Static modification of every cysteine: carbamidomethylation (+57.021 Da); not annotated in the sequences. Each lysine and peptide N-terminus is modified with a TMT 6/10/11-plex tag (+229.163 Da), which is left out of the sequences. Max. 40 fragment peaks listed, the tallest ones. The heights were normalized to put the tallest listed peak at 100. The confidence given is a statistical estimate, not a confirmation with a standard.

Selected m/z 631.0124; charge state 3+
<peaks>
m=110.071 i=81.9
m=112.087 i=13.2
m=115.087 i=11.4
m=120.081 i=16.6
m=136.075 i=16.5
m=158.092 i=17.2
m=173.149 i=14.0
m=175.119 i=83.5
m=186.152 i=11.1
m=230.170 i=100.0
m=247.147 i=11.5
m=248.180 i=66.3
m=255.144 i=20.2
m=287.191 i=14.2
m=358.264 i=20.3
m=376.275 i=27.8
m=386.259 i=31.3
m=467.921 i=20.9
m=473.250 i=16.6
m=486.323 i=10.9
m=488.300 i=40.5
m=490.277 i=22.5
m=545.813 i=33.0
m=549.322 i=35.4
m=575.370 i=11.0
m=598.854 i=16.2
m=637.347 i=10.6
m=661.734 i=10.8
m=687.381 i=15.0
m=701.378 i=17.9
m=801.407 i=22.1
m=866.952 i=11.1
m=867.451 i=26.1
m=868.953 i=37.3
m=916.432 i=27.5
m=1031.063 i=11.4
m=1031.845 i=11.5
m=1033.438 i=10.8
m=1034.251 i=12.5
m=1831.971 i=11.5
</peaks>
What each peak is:
y1 175.119
y4 490.277
y6(2+) 488.300
y7(2+) 545.813
b1 287.191
b2 386.259
b3 549.322
b5 801.407
b6 916.432
b7(2+) 637.347
b8(2+) 701.378
y1-NH3 158.092
y4-NH3 473.250
a2 358.264
int. KQ 486.323
imm. H 110.071
imm. R-NH3 112.087
imm. F 120.081
imm. Y 136.075
intact tag 230.170
Interpretation: GVYHDDKQPAFR (0.99)
Modifications: only the fixed ones | Intensity explained: 63% | Bonds covered: 8 of 11 | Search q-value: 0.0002

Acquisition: Species: Mus musculus. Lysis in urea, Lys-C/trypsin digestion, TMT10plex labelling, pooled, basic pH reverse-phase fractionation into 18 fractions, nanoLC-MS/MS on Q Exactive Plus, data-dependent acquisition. Sample conditions: material: primary lung fibroblasts; tmt channels: control, hypoosmotic, hyperosmotic, low temperature, high temperature (duplicates) mixed in one run. Cleaved with trypsin. The experiment used HCD for fragmentation.